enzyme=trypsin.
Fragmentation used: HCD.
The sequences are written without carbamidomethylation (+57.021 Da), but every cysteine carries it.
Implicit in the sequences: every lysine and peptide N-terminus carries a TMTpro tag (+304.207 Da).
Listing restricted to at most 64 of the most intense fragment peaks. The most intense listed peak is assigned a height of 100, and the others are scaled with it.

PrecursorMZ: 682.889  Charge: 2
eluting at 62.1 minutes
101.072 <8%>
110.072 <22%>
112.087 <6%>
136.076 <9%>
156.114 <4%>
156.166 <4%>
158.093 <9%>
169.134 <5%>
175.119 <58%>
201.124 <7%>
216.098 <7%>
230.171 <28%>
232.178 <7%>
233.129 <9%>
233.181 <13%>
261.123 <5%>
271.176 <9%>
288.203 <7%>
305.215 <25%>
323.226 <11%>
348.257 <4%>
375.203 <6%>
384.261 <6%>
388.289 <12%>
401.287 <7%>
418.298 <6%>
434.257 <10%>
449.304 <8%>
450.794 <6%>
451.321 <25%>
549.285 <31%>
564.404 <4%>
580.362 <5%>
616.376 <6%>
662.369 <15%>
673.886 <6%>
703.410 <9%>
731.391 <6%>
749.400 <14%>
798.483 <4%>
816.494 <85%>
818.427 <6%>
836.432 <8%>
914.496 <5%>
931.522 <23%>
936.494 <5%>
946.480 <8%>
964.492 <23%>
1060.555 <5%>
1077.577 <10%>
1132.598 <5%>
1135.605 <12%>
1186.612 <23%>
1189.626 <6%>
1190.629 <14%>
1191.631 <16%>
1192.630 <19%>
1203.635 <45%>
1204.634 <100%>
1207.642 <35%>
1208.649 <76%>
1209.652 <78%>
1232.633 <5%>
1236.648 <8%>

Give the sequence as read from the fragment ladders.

The 2+ precursor ion, m/z 682.889, has neutral mass 1363.763 Da.

From the C-terminus, the y series, with water plus one proton (19.018) as its origin:
y1 175.119: +156.101 = R
y2 288.203: +113.084 = L/I
y3 401.287: +113.084 = L/I
y5 616.376: +215.089 = possibly N + T, or Q + S
y6 703.410: +87.034 = S
y7 816.494: +113.084 = L/I
y8 931.522: +115.028 = D
Last y ion to MH+: 433.25 = E with the terminal +304.21

b series | from N-terminus | start H+ (1.007):
b1 434.257: +433.250 = E with the terminal +304.21
b2 549.285: +115.028 = D
b3 662.369: +113.084 = L/I
b4 749.400: +87.031 = S
b5 836.432: +87.032 = S
b6 964.492: +128.060 = Q
b7 1077.577: +113.085 = L/I
Interval from the last b ion to the full peptide (MH+ less H2O): 269.18 = possibly L/I + R

EDLSSQLLR, calculated mass 1363.763 Da, is the peptide that was matched. The ladders do not distinguish L from I.

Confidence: secure
Ions assigned: imm(Q) at 101.07; imm(R-NH3) at 112.09; y_1-NH3 at 158.09; y_1 at 175.12; y_2-NH3 at 271.18; y_2 at 288.20; whole tag at 305.22; y_3-NH3 at 384.26; y_3 at 401.29; b_1 at 434.26; b_2 at 549.29; y_5 at 616.38; b_3 at 662.37; prec-H2O^2 at 673.89; y_6 at 703.41; b_4-H2O at 731.39; b_4 at 749.40; y_7-H2O at 798.48; y_7 at 816.49; b_5-H2O at 818.43; b_5 at 836.43; y_8-NH3 at 914.50; y_8 at 931.52; a_6 at 936.49; b_6-H2O at 946.48; b_6 at 964.49; b_7-NH3 at 1060.56; b_7 at 1077.58